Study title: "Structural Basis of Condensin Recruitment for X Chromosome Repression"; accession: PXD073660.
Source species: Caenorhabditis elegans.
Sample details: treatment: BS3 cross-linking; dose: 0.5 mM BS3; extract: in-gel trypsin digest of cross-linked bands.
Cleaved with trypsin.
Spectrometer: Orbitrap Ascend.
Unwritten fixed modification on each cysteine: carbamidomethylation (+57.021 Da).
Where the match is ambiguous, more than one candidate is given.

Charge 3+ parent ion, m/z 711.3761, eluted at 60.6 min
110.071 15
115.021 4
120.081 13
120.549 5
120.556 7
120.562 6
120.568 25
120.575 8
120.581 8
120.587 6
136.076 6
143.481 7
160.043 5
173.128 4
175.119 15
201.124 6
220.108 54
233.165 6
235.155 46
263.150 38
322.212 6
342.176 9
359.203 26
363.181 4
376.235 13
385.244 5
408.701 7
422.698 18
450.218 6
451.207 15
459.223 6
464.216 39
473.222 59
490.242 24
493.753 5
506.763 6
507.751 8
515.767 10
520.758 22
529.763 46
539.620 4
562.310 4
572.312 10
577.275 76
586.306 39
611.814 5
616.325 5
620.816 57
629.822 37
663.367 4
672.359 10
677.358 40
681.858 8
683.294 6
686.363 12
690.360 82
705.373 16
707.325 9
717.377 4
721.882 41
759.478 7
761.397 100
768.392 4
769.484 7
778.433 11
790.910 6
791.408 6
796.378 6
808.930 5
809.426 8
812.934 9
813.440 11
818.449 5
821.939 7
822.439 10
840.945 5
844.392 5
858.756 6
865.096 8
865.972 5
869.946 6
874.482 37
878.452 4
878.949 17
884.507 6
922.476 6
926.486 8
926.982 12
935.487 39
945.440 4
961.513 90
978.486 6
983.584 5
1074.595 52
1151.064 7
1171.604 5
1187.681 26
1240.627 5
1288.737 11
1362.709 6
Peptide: [+26.0157]-VHINGCHTLLSLALSMPSR
Estimated probability: 85%
Lower-ranked matches: something else (15%)
Calculated mass: 2131.1030 Da
Mass error: +1.6 ppm
Explained intensity: 75%
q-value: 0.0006
From protein: Condensin complex subunit dpy-26 (dpy-26, G5EGE9)
Protein positions: 1124-1142
Observed mass: 2131.106 Da
Residues the ladder does not order: V1-H2, N4-C6, P17-S18
Labelled peaks: 110.071: immonium H; 173.128: internal LS-CO; 175.119: y1+; 201.124: internal LS; 235.155: a2+; 263.150: b2+; 342.176: y3-NH3+; 359.203: y3+; 376.235: b3+; 385.244: internal LSLA; 422.698: b7++; 464.216: b8-H2O++; 473.222: b8++; 490.242: y4+; 520.758: b9-H2O++; 529.763: b9++; 577.275: y5+; 586.306: b10++; 620.816: b11-H2O++; 629.822: b11++; 677.358: b12-H2O++; 686.363: b12++; 690.360: y6+; 705.373: precursor-H2O+++; 707.325: b6+; 721.882: b13++; 761.397: y7+; 812.934: b15-H2O++; 813.440: b15-H2O++ M+1; 821.939: b15++; 822.439: b15++ M+1; 844.392: b7+; 869.946: y16-H2O++; 874.482: y8+; 878.452: b16-H2O++; 878.949: y16++; 926.486: y17-H2O++; 926.982: b17-H2O++; 935.487: y17++; 945.440: b8+; 961.513: y9+; 1074.595: y10+; 1171.604: b10+; 1187.681: y11+; 1240.627: b11-H2O+; 1288.737: y12+